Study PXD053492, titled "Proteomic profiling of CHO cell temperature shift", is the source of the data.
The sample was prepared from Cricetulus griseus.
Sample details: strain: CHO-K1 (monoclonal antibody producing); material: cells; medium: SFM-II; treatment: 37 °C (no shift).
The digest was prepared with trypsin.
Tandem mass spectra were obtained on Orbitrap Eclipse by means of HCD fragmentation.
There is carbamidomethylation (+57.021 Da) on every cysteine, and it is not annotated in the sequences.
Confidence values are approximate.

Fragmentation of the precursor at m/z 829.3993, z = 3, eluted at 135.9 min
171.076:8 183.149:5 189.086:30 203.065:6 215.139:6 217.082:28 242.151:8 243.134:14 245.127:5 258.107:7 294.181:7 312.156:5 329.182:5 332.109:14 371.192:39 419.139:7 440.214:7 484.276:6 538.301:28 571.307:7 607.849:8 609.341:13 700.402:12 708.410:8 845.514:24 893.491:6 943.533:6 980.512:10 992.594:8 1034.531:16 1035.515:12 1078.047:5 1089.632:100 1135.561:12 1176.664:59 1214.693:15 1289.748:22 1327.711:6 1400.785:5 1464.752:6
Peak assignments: 294.181: y2+, 538.301: y4+, 609.341: y5+, 708.410: y6+, 893.491: y8+, 980.512: y9+, 1327.711: y12+, 1464.752: y13+, 1034.531: y18++, 1078.047: y19++, 1135.561: y20++, 217.082: b2+, 332.109: b3+, 419.139: b4+, 189.086: a2+, 242.151: AVA internal
Best hit: SEDSPYETLHSFISNAVAPFFK
Conf.: firm
PTMs: none; Elemental formula: C115H164N26O36; Precursor mass error: -1.6 ppm; Share of listed intensity explained: 35%; Backbone bonds with an ion: 11 of 21; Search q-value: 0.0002; Precursor neutral mass: 2485.176 Da; Termini: one end was not made by the enzyme; Order not fixed by the main ion series: S1-E2, P5-L9, S11-I13, N15-A16, P19-F20, F21-K22